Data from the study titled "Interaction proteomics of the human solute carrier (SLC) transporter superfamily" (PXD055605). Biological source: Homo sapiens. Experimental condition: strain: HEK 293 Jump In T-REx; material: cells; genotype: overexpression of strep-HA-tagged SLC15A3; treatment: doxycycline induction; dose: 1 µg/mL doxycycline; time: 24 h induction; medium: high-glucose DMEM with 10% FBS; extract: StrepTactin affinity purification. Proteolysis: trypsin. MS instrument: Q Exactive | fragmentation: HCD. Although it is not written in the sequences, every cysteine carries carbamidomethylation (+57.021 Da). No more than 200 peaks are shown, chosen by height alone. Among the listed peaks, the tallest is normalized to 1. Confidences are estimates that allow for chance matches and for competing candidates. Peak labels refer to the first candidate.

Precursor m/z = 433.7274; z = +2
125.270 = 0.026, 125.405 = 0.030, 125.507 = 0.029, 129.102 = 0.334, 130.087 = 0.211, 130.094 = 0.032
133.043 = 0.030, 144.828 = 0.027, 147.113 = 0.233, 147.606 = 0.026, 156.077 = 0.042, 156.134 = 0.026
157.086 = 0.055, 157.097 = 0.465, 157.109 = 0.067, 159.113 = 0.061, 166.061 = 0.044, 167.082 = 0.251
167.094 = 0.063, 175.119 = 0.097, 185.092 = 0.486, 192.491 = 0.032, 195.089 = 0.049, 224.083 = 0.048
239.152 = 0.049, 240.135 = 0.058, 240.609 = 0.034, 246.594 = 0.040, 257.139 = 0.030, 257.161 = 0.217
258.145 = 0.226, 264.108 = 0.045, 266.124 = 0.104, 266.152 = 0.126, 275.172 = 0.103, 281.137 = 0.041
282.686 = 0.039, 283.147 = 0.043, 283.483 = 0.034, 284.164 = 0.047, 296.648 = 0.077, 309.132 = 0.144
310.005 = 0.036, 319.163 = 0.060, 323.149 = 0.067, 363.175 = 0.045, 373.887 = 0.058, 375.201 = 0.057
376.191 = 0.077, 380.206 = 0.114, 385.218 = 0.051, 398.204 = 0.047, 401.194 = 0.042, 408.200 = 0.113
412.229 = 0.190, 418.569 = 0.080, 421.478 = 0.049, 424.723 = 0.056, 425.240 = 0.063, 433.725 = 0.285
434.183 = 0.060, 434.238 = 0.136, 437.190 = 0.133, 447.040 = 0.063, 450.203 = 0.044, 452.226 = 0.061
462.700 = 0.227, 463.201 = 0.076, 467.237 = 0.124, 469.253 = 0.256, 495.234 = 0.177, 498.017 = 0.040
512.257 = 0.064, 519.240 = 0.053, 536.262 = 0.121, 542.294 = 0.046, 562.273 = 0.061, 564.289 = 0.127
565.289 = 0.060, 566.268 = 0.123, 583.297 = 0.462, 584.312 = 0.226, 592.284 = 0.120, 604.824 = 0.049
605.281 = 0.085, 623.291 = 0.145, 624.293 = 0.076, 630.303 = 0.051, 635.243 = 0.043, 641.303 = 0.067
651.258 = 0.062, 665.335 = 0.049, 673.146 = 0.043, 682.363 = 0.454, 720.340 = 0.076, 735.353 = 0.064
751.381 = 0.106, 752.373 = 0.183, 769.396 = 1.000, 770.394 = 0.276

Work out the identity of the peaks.
147.113: y_1; 275.172: y_2; 412.229: y_3; 469.253: y_4; 583.297: y_5; 682.363: y_6; 769.396: y_7; 185.092: b_2; 284.164: b_3; 398.204: b_4; 592.284: b_6; 296.648: b_6++; 720.340: b_7; 129.102: y_1-H2O; 130.087: y_1-NH3; 257.161: y_2-H2O; 258.145: y_2-NH3; 452.226: y_4-NH3; 566.268: y_5-NH3; 665.335: y_6-NH3; 751.381: y_7-H2O; 752.373: y_7-NH3; 167.082: b_2-H2O; 266.152: b_3-H2O; 157.097: a_2; 564.289: a_6; 424.723: precursor-H2O++; 433.725: precursor++; 167.094: int GH-CO; 195.089: int GH; 266.124: int HQ; 309.132: int NGH; 323.149: int GHQ; 408.200: int VNGH; 437.190: int NGHQ; 565.289: a_6 13C; 770.394: y_7 13C

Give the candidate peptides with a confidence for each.
PSVNGHQK 99%